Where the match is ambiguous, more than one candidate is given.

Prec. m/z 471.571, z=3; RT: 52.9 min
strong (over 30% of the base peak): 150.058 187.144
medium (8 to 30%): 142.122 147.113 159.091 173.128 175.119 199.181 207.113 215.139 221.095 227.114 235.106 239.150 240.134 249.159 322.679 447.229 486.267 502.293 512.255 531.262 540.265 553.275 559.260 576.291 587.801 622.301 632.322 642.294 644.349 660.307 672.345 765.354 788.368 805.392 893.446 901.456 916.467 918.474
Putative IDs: {"ISREWTQKYAM": "99%"}
Modified residues: none
Elemental formula: C63H97N17O18S
Calculated mass: 1411.6918 Da
Cleavages seen: 5 of 10
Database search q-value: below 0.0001
Fragment ions:
  150.058 y1+ +M
  221.095 y2+ +A
  512.255 y4+ +KY
  486.267 b4+
  672.345 b5+ +W
  901.456 b7+ +TQ
  632.322 b10++ +KYA
  587.801 b9-H2O++
  173.128 a2+
  644.349 a5+
  159.091 imm(W)

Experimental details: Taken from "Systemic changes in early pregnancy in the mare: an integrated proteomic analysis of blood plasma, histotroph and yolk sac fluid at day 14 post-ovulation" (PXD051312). The sample comes from Equus caballus. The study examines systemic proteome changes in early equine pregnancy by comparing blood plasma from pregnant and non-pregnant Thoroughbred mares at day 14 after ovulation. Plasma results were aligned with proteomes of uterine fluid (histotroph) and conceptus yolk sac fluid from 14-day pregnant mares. Proteins were cut into peptides with trypsin. The data were collected using HCD fragmentation.